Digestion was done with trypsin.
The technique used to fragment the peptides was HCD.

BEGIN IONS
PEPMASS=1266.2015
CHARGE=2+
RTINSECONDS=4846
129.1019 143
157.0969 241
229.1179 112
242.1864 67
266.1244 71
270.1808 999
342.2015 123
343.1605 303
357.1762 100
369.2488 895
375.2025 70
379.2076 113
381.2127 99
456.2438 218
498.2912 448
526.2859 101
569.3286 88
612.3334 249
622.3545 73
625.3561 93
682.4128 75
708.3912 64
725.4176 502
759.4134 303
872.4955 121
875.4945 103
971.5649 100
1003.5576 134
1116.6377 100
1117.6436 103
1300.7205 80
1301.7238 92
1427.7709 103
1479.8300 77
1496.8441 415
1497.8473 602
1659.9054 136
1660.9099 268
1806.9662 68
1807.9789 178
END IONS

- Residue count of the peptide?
  21 residues long.

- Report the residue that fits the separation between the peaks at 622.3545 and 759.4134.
  A residue mass of 137.0589, that of histidine (H), matches the observed gap of 137.0589.

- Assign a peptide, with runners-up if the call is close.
  (carb)-IIVENLFYPVTLDVLHQIFSK, probability 99%

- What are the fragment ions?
  129.1019: a_1; 157.0969: b_1; 229.1179: internal VE; 242.1864: a_2; 266.1244: internal HQ; 270.1808: b_2; 342.2015: internal IVE; 343.1605: internal VEN; 357.1762: internal ENL; 369.2488: b_3; 375.2025: internal NLF; 379.2076: internal LHQ; 381.2127: y_3; 456.2438: internal IVEN; 498.2912: b_4; 526.2859: internal PVTLD; 612.3334: b_5; 622.3545: y_5; 625.3561: internal PVTLDV; 708.3912: b_6-NH3; 725.4176: b_6; 759.4134: y_6; 971.5649: y_8; 1300.7205: y_11; 1301.7238: y_11 isotope; 1479.8300: y_13-NH3; 1496.8441: y_13; 1497.8473: y_13 isotope; 1659.9054: b_14; 1660.9099: b_14 isotope; 1806.9662: y_15

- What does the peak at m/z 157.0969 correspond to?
  m/z 157.0969 is due to b_1, that is, the first residue (I), charge 1+.

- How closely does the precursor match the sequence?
  With a calculated m/z of 1266.1991, the error comes to +1.9 ppm.